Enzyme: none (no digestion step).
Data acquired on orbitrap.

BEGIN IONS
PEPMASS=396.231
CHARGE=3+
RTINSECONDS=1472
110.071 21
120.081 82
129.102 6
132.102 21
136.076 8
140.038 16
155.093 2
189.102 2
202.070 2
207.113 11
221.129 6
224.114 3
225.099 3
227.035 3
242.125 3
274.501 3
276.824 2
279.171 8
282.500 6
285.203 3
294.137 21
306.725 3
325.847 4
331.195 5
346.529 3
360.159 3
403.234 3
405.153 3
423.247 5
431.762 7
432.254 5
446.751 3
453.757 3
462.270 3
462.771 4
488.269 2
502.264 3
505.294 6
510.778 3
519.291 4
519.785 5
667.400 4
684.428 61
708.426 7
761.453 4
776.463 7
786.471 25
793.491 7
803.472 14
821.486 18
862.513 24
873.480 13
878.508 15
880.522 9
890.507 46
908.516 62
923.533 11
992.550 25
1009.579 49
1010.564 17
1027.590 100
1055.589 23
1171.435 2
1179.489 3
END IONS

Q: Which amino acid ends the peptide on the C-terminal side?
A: L/I, leucine or isoleucine.

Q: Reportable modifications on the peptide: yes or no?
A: No modifications to list.

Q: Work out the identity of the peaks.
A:
ion	m/z
y_1	132.102
y_2	279.171
b_2	285.203
b_5	684.428
b_6	821.486
b_7	908.516
b_8	1055.589
b_5-NH3	667.400
b_6-H2O	803.472
b_7-H2O	890.507
b_8-H2O 2+	519.291
b_8-NH3 2+	519.785
a_6	793.491
a_7	880.522
a_8	1027.590
internal HS	225.099
imm H	110.071
imm F	120.081

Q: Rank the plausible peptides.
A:
1. KRRKDHSFL, probability 0.99

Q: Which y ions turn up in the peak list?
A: y1 and y2.

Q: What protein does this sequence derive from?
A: Src kinase-associated phosphoprotein 2 (SKAP2, O75563), residues 125 to 133.

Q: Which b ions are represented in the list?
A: b2, b5, b6, b7 and b8.